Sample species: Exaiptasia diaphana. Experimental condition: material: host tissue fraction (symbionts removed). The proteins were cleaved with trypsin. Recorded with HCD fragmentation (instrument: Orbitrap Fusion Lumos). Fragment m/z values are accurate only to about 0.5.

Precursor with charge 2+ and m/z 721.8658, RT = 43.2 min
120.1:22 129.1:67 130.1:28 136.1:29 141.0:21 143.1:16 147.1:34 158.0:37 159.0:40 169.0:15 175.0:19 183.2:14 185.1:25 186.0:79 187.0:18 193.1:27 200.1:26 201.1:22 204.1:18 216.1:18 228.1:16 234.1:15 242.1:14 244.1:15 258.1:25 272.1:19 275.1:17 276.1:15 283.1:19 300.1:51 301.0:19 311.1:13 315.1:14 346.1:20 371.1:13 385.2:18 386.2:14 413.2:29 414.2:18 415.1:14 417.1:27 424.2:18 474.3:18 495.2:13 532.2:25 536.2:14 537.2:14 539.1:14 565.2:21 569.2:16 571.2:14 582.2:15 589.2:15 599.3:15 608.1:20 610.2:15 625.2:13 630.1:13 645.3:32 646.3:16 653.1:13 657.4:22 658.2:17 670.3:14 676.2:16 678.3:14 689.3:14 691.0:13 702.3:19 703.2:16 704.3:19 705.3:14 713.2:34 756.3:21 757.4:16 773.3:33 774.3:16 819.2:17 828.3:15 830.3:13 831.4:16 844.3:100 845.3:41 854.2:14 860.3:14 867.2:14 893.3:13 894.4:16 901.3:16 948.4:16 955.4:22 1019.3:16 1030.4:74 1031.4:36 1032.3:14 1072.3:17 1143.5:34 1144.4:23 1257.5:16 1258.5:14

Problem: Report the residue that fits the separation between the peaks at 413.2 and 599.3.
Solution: The match is glutamate (E) with carbamidomethylation: gap 186.1, residue mass 186.1.

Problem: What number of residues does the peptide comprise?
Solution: Number of residues: 13.

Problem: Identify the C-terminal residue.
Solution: Residue: lysine (K).

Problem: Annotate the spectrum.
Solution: 129.1: y(1)-H2O, 147.1: y(1), 158.0: a(2), 169.0: b(2)-NH3, 186.0: b(2), 258.1: y(2)-NH3, 272.1: a(3), 275.1: y(2), 283.1: b(3)-NH3, 300.1: b(3), 346.1: y(3), 385.2: a(4), 413.2: b(4), 417.1: y(4), 532.2: y(5), 571.2: a(5), 582.2: b(5)-NH3, 599.3: b(5), 645.3: y(6), 646.3: y(6) iso1, 670.3: b(6), 713.2: precursor-H2O^2, 756.3: y(7)-NH3, 773.3: y(7), 774.3: y(7) iso1, 844.3: y(8), 845.3: y(8) iso1, 894.4: b(8)-NH3, 1030.4: y(9), 1031.4: y(9) iso1, 1143.5: y(10), 1144.4: y(10) iso1, 1257.5: y(11), 1258.5: y(11) iso1

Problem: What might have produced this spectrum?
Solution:
1. NANLE[Carbamidomethyl]AQLDAAQK (confidence 0.90)

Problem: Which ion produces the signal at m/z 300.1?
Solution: The identity of the m/z 300.1 peak is b(3): the first 3 residues (NAN), charge 1+.

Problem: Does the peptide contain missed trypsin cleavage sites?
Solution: None present.

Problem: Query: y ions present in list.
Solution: y1, y2, y3, y4, y5, y6, y7, y8, y9, y10 and y11.

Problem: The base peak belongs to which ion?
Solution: The identity of the m/z 844.3 peak is y(8): the last 8 residues (AQLDAAQK), charge 1+.